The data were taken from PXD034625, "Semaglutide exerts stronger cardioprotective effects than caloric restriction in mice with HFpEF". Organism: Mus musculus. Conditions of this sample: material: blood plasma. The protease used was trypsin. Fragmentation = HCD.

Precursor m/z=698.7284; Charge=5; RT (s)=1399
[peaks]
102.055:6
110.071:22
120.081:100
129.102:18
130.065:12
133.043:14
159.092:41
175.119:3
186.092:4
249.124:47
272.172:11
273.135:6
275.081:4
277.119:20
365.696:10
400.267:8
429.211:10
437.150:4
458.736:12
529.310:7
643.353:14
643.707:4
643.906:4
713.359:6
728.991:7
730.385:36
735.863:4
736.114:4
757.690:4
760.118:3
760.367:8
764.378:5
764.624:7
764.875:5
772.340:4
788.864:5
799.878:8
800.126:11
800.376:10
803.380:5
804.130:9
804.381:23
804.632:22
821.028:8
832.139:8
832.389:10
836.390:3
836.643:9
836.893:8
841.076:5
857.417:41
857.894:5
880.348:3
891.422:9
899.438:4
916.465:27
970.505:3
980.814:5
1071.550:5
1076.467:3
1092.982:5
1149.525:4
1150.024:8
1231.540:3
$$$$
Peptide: FEC(cam)NSGFKIEGHKEIHC(cam)SENGLWSNEKPR
Estimated confidence: 90%
Mods: carbamidomethylation on C3 and carbamidomethylation on C17 | Chemical formula: C150H225N45O48S2 | Protein match: Complement factor H (Cfh, P06909) | Precursor neutral mass: 3488.606 Da | Order taken from the database: F1-E2, N4-E14, I15-H16, C17-G21
What each peak is: 102.055: immonium E; 110.071: immonium H; 120.081: immonium F; 133.043: immonium C(cam); 159.092: immonium W; 175.119: y1; 249.124: a2; 272.172: y2; 275.081: int. C(cam)N; 277.119: b2; 365.696: y6++; 400.267: y3; 437.150: b3; 458.736: y7++; 529.310: y4; 643.353: y5; 713.359: y6-NH3; 730.385: y6; 788.864: y13++; 821.028: b21+++; 832.389: b14++; 899.438: y7-NH3; 916.465: y7